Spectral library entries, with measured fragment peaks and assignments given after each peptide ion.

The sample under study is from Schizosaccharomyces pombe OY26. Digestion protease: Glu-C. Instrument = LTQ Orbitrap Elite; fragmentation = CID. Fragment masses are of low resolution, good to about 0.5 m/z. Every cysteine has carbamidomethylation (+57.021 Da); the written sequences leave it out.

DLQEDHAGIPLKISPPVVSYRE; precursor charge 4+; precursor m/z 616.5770
318.74 7
327.13 10 y5^2+
367.27 6
402.72 4
467.20 23 y3
468.24 5
473.80 8 y8^2+
476.40 15
481.61 4
489.69 4
490.44 29 b9^2+
495.97 10
501.04 4
510.32 4
527.33 4
529.84 7
532.68 5
533.34 14
539.14 29 b15^3+ or b10^2+
554.21 79 y4
555.18 19 y4 isotope
556.32 5
571.69 13
636.35 9
637.64 19 b18^3+ or y11^2+
653.34 67 y5
654.29 20 y5 isotope
655.22 5
660.52 4
666.67 12 b19^3+
685.93 5
694.04 8
697.37 7
703.49 12
708.89 4
716.49 5
723.50 4
729.46 9
734.08 20 y13-H2O^2+
735.24 8
739.59 4
740.23 19
742.53 6
743.30 40 y13^2+
746.01 38 y20^3+
750.38 11 b14-H2O^2+
751.07 13
752.14 17
759.60 28 b14^2+
760.64 4
772.34 5
773.16 13
786.97 5
799.12 10
808.10 19 b15^2+
832.44 8 y7-NH3
833.49 4 y7-NH3 isotope
849.43 5 y7
866.28 8 b8
905.64 7
906.37 100 b17^2+
955.70 6 b18^2+
979.44 26 b9
980.45 12 b9 isotope
P(correct): 0.99

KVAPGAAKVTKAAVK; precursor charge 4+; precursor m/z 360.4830
129.03 16
130.00 7
131.01 4
143.18 5
147.06 6 y1
147.99 12
158.99 11
183.12 5
194.65 6
211.12 4
240.19 5
246.19 7 y2
272.72 5
281.23 3
282.19 10 b3-NH3 or y8^3+
299.21 7
306.07 5
317.22 13 y3
325.04 7
328.46 4
329.71 8 y10^3+
363.58 3
369.39 5
375.13 11 b12^3+ or y12-H2O^3+
381.11 100 y12^3+
382.47 4
388.31 20 y4
389.33 4 y4 isotope
393.11 4
398.69 6
403.62 5
404.76 23 y13^3+
412.87 4
416.76 10
422.91 12 y8^2+
426.49 5
432.22 14
436.30 9 b5-NH3
437.86 11 y14^3+
439.63 5
444.84 4
449.78 4
453.39 8 b5
458.53 19 y9^2+
462.32 18 b10^2+
463.23 3
494.01 10 y10^2+
498.11 6
507.32 8 b6-NH3
513.60 3
517.95 7
522.59 26 y11^2+
526.76 10 b11^2+
528.32 3
554.37 6
561.38 32
562.40 14
571.11 44 y12^2+
572.35 21
573.36 6
606.68 5
611.66 3
648.32 5
658.36 7
P(correct): 0.99

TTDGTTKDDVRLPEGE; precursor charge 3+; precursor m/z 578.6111
175.16 2 a2
203.15 4 b2
205.08 4 y2
431.10 6 y4
437.16 2
459.46 2
474.89 4
489.92 2
509.10 3
523.13 3
523.83 5
529.27 2
530.05 2
537.38 2
542.70 4
544.29 5 y5
545.81 4
546.65 2
552.27 15
595.81 3 b11^2+
606.68 2
607.64 3
613.38 3
614.04 3
621.29 3
629.83 4 y11^2+
642.45 2
643.35 6
648.12 2
652.58 9 b12^2+
671.56 2
680.54 3 y12^2+
691.10 3
692.87 2
699.74 3
700.36 5 y6
709.13 22 y13^2+
710.19 4
716.41 3
732.51 3
733.18 2
734.37 5
735.04 4
737.72 5
743.69 2
748.25 2
756.46 4
757.53 20 y14-H2O^2+
762.81 3
763.61 4
765.37 23 b14^2+
766.49 100 y14^2+
767.53 11
776.28 2
784.82 4
785.62 2
794.34 28 b15^2+
798.89 2
799.49 3 y7
807.98 3
816.75 4
817.37 3
822.13 4
935.35 2
P(correct): 0.99

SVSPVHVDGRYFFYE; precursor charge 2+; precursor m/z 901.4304
311.26 14 y2
334.24 6
498.03 6
511.86 7
520.30 8
536.60 6
548.37 6
579.55 18
589.40 7 b6-H2O
593.32 10
599.55 7
607.28 17 b6
609.80 17
610.57 7
635.41 7
639.54 11
653.31 13
657.74 5 y10-H2O^2+
658.96 14
666.92 58 y10^2+
671.28 7
673.16 29
677.34 6
678.05 8
688.25 10
691.41 9
706.42 14 b7
721.10 12
732.63 14
734.82 17
746.58 52 b13^2+
764.82 31 y12^2+
765.56 6
799.94 7
808.31 29 y13^2+
809.05 12
814.28 17
818.91 6
821.34 30 b8
822.63 7
828.08 46 b14^2+
924.59 7 y6
949.46 5
981.41 89 y7
982.44 26 y7 isotope
1022.80 7
1034.49 8 b10
1071.52 9
1096.48 100 y8
1097.41 44 y8 isotope
1158.69 6
1195.51 64 y9
1196.49 33 y9 isotope
1197.46 7
1218.54 12
1305.78 6
1332.64 47 y10
1333.63 21 y10 isotope
1344.57 7 b12
1431.77 8 y11
1491.89 10
1492.66 7
1528.79 10 y12
1529.92 8 y12 isotope
P(correct): 0.99